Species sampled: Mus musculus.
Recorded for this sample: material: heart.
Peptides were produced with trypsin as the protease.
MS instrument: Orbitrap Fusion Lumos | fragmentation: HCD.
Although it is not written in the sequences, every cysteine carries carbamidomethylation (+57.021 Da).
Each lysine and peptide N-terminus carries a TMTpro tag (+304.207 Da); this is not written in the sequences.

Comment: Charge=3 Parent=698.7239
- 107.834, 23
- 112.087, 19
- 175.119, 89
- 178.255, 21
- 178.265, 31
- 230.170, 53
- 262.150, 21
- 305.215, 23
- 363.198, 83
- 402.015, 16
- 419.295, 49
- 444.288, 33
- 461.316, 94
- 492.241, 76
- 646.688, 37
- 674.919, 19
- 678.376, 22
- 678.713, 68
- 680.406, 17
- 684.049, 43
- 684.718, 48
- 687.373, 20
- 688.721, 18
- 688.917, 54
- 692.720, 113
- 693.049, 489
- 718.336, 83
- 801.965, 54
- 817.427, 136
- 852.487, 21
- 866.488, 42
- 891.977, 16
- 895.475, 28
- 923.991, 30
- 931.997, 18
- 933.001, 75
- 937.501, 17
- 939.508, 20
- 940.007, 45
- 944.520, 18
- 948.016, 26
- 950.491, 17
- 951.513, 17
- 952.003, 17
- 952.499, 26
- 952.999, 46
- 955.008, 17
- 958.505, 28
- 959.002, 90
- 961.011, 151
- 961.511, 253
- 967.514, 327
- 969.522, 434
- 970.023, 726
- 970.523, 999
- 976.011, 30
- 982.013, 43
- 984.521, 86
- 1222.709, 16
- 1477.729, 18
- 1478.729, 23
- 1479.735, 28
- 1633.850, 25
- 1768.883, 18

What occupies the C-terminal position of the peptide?
The residue is arginine (R).

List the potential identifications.
* RPGGSQGKPEETSR, high

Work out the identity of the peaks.
693.05 = p-17^3, 817.43 = y13^2, 692.72 = p-18^3, 461.32 = b1, 175.12 = y1, 363.20 = y3, 718.34 = y6, 492.24 = y4, 801.97 = b10^2, 688.92 = b8^2, 953.00 = b13-17^2 M+2, 866.49 = b11^2, 952.50 = b13-17^2 M+1, 1633.85 = y13, 305.22 = cleaved tag, 262.15 = y2, 112.09 = R-17 immonium, 944.52 = b7, 951.51 = b13-18^2, 952.00 = b13-17^2, 680.41 = b8-17^2

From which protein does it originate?
Transmembrane protein 143 (Tmem143, Q8VD26), residues 376 to 389.